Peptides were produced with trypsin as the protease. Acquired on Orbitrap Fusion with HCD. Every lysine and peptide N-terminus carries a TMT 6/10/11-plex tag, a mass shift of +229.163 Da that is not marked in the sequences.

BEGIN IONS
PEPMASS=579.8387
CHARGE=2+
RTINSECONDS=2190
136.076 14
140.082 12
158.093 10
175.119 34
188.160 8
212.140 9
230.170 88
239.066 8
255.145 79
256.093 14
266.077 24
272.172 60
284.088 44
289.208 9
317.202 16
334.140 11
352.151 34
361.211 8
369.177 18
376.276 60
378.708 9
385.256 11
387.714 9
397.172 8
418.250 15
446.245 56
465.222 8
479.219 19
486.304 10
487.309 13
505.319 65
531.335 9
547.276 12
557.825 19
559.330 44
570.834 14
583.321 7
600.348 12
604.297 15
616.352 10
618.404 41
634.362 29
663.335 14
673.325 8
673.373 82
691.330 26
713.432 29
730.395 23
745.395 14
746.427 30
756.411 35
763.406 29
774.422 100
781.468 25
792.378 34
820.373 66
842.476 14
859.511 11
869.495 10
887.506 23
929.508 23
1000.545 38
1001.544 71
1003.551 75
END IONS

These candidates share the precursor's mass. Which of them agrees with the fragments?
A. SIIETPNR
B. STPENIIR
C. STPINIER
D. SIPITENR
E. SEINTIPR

SEINTIPR, candidate E. The number of matched b and y ions is 3 for A, 4 for B, 4 for C, 3 for D and 13 for E.

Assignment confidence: almost certain, 99%
Fragment matches:
158.093: y1-NH3
175.119: y1
230.170: intact tag
255.145: y2-NH3
272.172: y2
289.208: a1
317.202: b1
385.256: y3
418.250: a2
446.245: b2
486.304: y4
531.335: a3
559.330: b3
570.834: p-H2O^2+
583.321: y5-NH3
600.348: y5
673.373: b4
713.432: y6
746.427: a5
756.411: b5-H2O
774.422: b5
842.476: y7
859.511: a6
869.495: b6-H2O
887.506: b6
Further peaks fit a co-eluting peptide: MGEGSEHYIEK (3+), giving y1 376.276, y2 505.319, b3 547.276, b4 604.297, y3 618.404, b5 691.330, y4 781.468, b6 820.373